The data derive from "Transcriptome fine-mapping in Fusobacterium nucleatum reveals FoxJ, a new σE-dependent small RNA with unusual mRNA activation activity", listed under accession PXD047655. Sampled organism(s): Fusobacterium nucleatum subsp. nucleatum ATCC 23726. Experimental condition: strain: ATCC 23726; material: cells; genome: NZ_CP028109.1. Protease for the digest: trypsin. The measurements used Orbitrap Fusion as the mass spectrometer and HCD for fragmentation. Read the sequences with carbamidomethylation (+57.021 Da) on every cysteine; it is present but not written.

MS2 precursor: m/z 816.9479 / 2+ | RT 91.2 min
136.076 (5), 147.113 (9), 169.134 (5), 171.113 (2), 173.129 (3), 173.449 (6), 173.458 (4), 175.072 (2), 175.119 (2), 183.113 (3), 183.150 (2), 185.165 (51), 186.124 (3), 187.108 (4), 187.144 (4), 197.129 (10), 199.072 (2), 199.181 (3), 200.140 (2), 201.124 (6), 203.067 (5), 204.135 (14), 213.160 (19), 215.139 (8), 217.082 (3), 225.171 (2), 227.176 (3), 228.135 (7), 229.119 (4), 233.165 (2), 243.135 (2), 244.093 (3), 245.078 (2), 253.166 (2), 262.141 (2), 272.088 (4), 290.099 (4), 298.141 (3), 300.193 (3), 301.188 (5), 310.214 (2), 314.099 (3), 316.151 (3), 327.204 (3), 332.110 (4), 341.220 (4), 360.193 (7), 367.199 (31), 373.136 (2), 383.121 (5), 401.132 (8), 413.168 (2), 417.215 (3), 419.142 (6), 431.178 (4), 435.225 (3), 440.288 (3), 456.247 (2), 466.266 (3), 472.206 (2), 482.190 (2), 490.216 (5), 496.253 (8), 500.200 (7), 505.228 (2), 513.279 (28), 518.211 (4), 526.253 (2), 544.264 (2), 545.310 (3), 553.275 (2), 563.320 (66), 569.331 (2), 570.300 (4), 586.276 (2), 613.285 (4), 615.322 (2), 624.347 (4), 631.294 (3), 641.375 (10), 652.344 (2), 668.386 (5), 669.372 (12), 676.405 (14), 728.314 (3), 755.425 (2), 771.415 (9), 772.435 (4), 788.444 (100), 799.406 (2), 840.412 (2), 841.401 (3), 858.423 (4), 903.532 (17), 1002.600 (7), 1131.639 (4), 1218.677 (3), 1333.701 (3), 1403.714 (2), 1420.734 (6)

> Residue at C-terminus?
K, lysine.

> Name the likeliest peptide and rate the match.
IVSN(deam)SEVLNLPVYGK (0.99)

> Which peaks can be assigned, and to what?
147.11 = y1+ +K | 204.14 = y2+ +G | 367.20 = y3+ +Y | 466.27 = y4+ +V | 563.32 = y5+ +P | 676.41 = y6+ +L | 903.53 = y8+ +LN | 1002.60 = y9+ +V | 1131.64 = y10+ +E | 1218.68 = y11+ +S | 1333.70 = y12+ +N(deam) | 1420.73 = y13+ +S | 213.16 = b2+ +IV | 300.19 = b3+ +S | 631.29 = b6+ +N(deam)SE | 186.12 = y2-H2O+ | 187.11 = y2-NH3+ | 1403.71 = y13-NH3+ | 613.29 = b6-H2O+ | 185.17 = a2+ | 272.09 = int(SN(deam)S-H2O) | 290.10 = int(SN(deam)S) | 298.14 = int(SEV-H2O) | 310.21 = int(LPV) | 314.10 = int(N(deam)SE-H2O) | 316.15 = int(SEV) | 327.20 = int(VLN) | 332.11 = int(N(deam)SE) | 341.22 = int(LNL) | 360.19 = int(PVY) | 417.22 = int(PVYG) | 419.14 = int(SN(deam)SE) | 431.18 = int(N(deam)SEV) | 440.29 = int(VLNL) | 456.25 = int(EVLN) | 136.08 = immonium Y